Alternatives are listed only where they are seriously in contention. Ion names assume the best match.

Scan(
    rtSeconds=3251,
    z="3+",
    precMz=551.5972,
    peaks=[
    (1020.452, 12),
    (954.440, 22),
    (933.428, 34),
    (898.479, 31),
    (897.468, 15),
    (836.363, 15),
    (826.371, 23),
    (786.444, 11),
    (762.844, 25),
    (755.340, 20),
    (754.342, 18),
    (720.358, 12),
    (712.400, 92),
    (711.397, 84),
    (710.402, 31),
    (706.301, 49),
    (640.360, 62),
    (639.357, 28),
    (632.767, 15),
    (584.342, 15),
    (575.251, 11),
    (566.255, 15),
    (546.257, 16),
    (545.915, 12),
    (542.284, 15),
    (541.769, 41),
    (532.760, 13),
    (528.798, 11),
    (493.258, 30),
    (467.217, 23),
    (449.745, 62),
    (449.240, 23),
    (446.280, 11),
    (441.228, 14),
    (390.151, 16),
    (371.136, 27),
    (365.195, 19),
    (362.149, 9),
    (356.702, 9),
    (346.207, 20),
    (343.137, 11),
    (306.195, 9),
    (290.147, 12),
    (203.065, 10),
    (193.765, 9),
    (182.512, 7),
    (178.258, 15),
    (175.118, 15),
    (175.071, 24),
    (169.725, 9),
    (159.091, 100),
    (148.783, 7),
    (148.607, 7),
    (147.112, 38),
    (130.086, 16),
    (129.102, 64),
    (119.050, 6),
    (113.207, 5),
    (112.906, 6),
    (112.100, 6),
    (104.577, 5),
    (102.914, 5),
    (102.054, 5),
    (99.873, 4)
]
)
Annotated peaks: y1 +R at 175.118 | y2 +D at 290.147 | y7 at 836.363 | y8 +P at 933.428 | y8(2+) at 467.217 | y9 +S at 1020.452 | y10(2+) +E at 575.251 | y11(2+) +D at 632.767 | y12(2+) +F at 706.301 | y13(2+) +L at 762.844 | b6 at 720.358 | y10-H2O(2+) at 566.255 | y13-NH3(2+) at 754.342 | p-NH3(3+) at 545.915 | Imm-E at 102.054
Best hit: KLFDESPSSDKEDR
Confidence in the match: 0.99
Other contenders: -
Mods: none
Monoisotopic mass: 1651.7689 Da
Error: +0.5 ppm
Cleavages seen: 9 of 13
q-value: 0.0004
Measured neutral mass: 1651.770 Da
Order not shown by the fragments: S8-E12

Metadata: Conditions of this sample: organism: Saccharomyces cerevisiae. Proteins were cut into peptides with trypsin. The method of fragmentation was HCD.